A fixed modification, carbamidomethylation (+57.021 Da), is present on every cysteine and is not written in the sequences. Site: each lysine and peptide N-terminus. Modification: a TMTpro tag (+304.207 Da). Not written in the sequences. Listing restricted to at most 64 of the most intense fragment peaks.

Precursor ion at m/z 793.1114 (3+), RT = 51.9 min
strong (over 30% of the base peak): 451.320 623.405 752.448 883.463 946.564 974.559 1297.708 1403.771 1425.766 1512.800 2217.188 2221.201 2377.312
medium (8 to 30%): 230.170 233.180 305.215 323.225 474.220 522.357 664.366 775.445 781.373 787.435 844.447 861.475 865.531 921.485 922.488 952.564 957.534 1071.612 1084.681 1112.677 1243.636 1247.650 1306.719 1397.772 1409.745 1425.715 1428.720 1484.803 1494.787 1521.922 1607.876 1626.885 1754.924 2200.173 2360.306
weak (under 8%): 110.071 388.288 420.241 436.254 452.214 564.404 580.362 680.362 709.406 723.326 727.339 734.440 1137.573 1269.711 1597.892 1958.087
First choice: DREVGIPPEQSLETAK (0.99)
Mods: only the fixed ones | Chemical formula: C91[13C]14H175N23[15N]4O34 | Precursor mass error: -0.9 ppm | Cleavages seen: 12 of 15 | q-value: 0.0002 | Source protein: Actin-related protein 3 (Actr3, Q4V7C7) | Organism: Rattus norvegicus | Neutral mass: 2376.312 Da
Peak identities: [(2377.312, "parent"), (974.559, "b6"), (946.564, "a6"), (1403.771, "y10"), (451.320, "y1"), (1512.800, "b11"), (1297.708, "b9"), (623.405, "y3"), (752.448, "y4"), (1425.766, "b10"), (1754.924, "b13"), (522.357, "y2"), (1071.612, "b7"), (861.475, "b5"), (1494.787, "b11-H2O"), (952.564, "y6"), (787.435, "y12^2"), (865.531, "y5"), (1484.803, "a11"), (305.215, "whole tag"), (957.534, "b6-NH3"), (1306.719, "y9"), (1607.876, "b12-H2O"), (1397.772, "a10"), (844.447, "b5-NH3"), (1269.711, "a9"), (734.440, "y4-H2O"), (452.214, "int PPEQ"), (1958.087, "y15"), (420.241, "b1")]

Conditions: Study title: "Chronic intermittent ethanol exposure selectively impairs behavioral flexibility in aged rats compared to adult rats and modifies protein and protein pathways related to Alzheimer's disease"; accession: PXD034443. The sample was taken from Rattus norvegicus. Experimental condition: material: hippocampus; time: aged (70 weeks old at start); tmt mix: ethanol gavage and water gavage rats; fraction: 17. For digestion, trypsin was used. Data acquired on Q Exactive HF.